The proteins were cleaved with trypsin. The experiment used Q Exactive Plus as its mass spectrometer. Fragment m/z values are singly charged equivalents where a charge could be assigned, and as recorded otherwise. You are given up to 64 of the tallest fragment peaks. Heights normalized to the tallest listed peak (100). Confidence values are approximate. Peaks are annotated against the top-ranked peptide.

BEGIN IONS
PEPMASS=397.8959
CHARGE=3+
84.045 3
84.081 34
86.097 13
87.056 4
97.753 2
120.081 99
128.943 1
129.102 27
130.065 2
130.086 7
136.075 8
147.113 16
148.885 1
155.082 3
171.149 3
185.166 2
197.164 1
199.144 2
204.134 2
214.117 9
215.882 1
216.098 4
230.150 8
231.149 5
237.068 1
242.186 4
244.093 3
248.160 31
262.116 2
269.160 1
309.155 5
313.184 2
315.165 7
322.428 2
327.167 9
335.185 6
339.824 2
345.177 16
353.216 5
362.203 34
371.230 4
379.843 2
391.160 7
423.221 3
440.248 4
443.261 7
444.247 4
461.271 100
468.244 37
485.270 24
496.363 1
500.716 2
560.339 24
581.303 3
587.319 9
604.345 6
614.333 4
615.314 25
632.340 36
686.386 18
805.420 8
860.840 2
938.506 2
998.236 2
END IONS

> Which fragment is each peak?
147.113: y1, 248.160: y2, 362.203: y3, 461.271: y4, 560.339: y5, 242.186: b2, 371.230: b3, 485.270: b4, 632.340: b5, 129.102: y1-H2O, 130.086: y1-NH3, 230.150: y2-H2O, 345.177: y3-NH3, 443.261: y4-H2O, 444.247: y4-NH3, 353.216: b3-H2O, 468.244: b4-NH3, 614.333: b5-H2O, 615.314: b5-NH3, 604.345: a5, 171.149: VV-CO internal, 199.144: VV internal, 214.117: VN internal, 216.098: NT internal, 244.093: EN internal, 262.116: NF internal, 313.184: VVN internal, 315.165: VNT internal, 391.160: ENF internal, 84.045: Imm-E-H2O, 84.081: Imm-K-NH3, 86.097: Imm-L/I, 87.056: Imm-N, 120.081: Imm-F

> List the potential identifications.
KLENFVVNTK
Match probability: 0.99

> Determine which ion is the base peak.
The ion observed at m/z 461.271 is y4. It represents the last 4 residues (VNTK), charge 1+.

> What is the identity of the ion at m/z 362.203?
The ion y3 gives the peak at m/z 362.203; it corresponds to the last 3 residues (NTK), charge 1+.

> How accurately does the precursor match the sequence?
The theoretical value, m/z 397.8959, yields a relative error of 0.0 ppm.

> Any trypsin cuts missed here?
The sequence shows 1: after K1.